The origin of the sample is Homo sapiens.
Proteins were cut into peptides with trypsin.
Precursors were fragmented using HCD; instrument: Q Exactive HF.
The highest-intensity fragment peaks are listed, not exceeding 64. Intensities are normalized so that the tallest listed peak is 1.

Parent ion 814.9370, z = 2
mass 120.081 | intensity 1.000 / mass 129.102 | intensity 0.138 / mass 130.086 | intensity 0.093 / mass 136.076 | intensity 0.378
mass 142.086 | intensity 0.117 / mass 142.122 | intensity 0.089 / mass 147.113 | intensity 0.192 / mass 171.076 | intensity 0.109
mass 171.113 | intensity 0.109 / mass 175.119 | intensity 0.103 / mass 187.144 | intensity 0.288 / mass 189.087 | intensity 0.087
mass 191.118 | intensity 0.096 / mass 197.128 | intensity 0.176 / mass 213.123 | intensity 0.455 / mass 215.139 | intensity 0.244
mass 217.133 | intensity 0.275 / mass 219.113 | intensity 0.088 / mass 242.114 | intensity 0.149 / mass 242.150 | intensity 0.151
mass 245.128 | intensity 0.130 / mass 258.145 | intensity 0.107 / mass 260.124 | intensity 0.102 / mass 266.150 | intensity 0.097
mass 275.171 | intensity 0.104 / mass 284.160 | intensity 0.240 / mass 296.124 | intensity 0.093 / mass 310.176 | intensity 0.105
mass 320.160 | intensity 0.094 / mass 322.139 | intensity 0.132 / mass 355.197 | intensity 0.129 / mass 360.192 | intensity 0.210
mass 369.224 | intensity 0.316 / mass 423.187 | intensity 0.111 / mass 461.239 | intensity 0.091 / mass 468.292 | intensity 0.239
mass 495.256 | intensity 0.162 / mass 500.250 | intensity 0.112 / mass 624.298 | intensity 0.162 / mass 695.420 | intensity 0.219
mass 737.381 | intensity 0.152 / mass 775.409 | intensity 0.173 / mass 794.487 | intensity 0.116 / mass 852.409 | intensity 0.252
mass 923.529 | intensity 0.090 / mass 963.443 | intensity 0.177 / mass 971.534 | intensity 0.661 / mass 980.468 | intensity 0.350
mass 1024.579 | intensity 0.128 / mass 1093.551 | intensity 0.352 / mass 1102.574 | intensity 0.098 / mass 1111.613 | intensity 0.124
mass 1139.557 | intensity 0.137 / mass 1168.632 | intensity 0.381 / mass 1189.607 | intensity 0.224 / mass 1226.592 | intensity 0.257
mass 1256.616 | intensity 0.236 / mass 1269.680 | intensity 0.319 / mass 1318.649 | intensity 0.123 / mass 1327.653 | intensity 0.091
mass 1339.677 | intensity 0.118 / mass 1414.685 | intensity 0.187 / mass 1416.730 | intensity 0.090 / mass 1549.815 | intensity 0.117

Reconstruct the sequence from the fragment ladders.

Precursor record: m/z 814.9370 | charge 2+ | neutral mass 1627.859 Da.

The y series goes from the C-terminus, and its starting value is water plus a proton (19.018):
y1 147.113: +128.095 = K
y2 275.171: +128.058 = Q
y ion 695.420: +420.249 = residues not identified by this step
y ion 794.487: +99.067 = V
y ion 923.529: +129.042 = E
y ion 1024.579: +101.050 = T
y ion 1111.613: +87.034 = S
y ion 1168.632: +57.019 = G
y ion 1269.680: +101.048 = T
Gap between the last y ion and the whole peptide (MH+): 359.19 = residues not identified by this step

b series, read from the N-terminus, starting from a proton (1.007):
b1 142.086: +141.079 = V with the terminal +42.01
b2 213.123: +71.037 = A
b3 360.192: +147.069 = F
b4 461.239: +101.047 = T

That gives (+42.01)-VAFTGSTEV<gap 420.249>QK; these steps do not settle the rest.

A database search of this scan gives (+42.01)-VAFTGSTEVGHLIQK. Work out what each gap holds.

Gap 420.249 -> GHLI (420.249)
Whole peptide: calculated 1627.857 Da, measured 1627.859.

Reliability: strong
Assigned peaks: immonium F = 120.081, y1-18 = 129.102, y1-17 = 130.086, b1 = 142.086, y1 = 147.113, b2 = 213.123, y2-17 = 258.145, y2 = 275.171, internal AFT = 320.160, b3 = 360.192, b4 = 461.239, b5-18 = 500.250, y6 = 695.420, y7 = 794.487, y8 = 923.529, y9 = 1024.579, y10 = 1111.613, y11 = 1168.632, y12 = 1269.680